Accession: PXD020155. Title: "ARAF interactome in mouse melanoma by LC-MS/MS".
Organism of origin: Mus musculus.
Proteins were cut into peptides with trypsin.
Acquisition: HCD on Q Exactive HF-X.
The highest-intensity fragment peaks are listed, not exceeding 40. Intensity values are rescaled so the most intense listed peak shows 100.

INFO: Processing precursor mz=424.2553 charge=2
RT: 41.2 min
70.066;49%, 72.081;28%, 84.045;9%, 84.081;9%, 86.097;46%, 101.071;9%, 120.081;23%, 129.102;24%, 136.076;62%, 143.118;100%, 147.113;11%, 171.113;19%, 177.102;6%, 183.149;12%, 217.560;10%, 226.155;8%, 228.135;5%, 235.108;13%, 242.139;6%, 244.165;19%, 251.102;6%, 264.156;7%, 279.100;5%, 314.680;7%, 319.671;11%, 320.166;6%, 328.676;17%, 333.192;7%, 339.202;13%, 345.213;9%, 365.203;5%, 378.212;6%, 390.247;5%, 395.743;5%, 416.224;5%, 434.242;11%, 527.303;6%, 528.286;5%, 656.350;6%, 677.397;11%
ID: GLGFKTPK
Assignment confidence: secure, 99%
Modified residues: none
Formula: C40H66N10O10
Theoretical neutral mass: 846.4963 Da
Error: -0.3 ppm
Intensity explained: 59%
Backbone bonds with an ion: 6 of 7
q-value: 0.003
Neutral mass: 846.496 Da
Specificity: one end was not made by the enzyme
Order not shown by the fragments: F4-K5
Assignments: 143.118 [a2+], 70.066 [Imm-P], 86.097 [Imm-L/I], 129.102 [y1-H2O+], 120.081 [Imm-F], 171.113 [b2+], 244.165 [y2+], 339.202 [y6++], 147.113 [y1+], 677.397 [y6+], 434.242 [internal-GFKT], 84.081 [Imm-K-NH3], 345.213 [y3+], 226.155 [y2-H2O+], 333.192 [internal-GFK], 228.135 [b3+], 395.743 [y7++]